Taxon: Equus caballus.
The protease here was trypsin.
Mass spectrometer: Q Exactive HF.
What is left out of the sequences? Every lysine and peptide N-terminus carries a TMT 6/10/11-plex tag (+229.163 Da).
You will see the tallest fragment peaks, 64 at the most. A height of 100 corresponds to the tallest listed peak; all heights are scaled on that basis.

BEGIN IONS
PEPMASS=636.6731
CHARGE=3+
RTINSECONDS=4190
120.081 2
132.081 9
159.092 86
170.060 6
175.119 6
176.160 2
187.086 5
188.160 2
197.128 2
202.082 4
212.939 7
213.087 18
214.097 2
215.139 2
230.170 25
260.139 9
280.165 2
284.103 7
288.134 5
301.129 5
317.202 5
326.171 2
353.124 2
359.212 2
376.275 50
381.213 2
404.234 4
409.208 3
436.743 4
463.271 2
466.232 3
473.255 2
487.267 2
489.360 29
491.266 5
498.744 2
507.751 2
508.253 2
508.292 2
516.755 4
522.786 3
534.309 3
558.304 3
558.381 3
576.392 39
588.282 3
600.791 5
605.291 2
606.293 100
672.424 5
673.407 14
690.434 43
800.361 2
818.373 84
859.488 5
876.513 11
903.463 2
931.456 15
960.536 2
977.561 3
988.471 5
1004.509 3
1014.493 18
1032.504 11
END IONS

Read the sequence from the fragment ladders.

The precursor is at m/z 636.6731, its charge is 3+, and its neutral mass is 1906.997 Da.

y fragments, read from the C-terminus, starting with one water and one proton (19.018):
y1 376.275: +357.257 = K(+229.16)
y2 489.360: +113.085 = L/I
y3 576.392: +87.032 = S
y4 690.434: +114.042 = N
y5 876.513: +186.079 = W
y6 977.561: +101.048 = T
MH+ minus the last y ion: 930.44 = an unassigned stretch

b-ion series, N-terminus onward, starting at 1.007 (a proton):
b1 317.202: +316.195 = S with the terminal +229.16
b2 404.234: +87.032 = S
b3 491.266: +87.032 = S
b4 606.293: +115.027 = D
b6 818.373: +212.080 = a gap consistent with D + P
b7 931.456: +113.083 = L/I
b8 1032.504: +101.048 = T

These singly charged ions give only part of the sequence: SSSD[gap 212.080]LTWNSLK. Read L as L or I.

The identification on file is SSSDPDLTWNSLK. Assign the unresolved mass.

212.080 Da is PD, whose residues add up to 212.080.
Total: 1907.004 Da calculated, 1906.997 Da from the precursor.

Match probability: 99%
Identified fragments: 606.29: b4, 159.09: immonium W, 818.37: b6, 376.28: y1, 690.43: y4, 576.39: y3, 489.36: y2, 230.17: tag ion, 1014.49: b8-H2O, 213.09: int DP, 931.46: b7, 673.41: y4-NH3, 876.51: y5, 1032.50: b8, 260.14: int TW-CO, 859.49: y5-NH3, 672.42: y4-H2O, 317.20: b1, 491.27: b3, 301.13: int WN, 288.13: int TW, 404.23: b2, 202.08: int NS, 977.56: y6, 558.38: y3-H2O, 1004.51: a8, 588.28: b4-H2O, 903.46: a7, 800.36: b6-H2O, 960.54: y6-NH3, 463.27: a3, 215.14: int LT, 473.26: b3-H2O, 326.17: int PDL, 197.13: int LT-H2O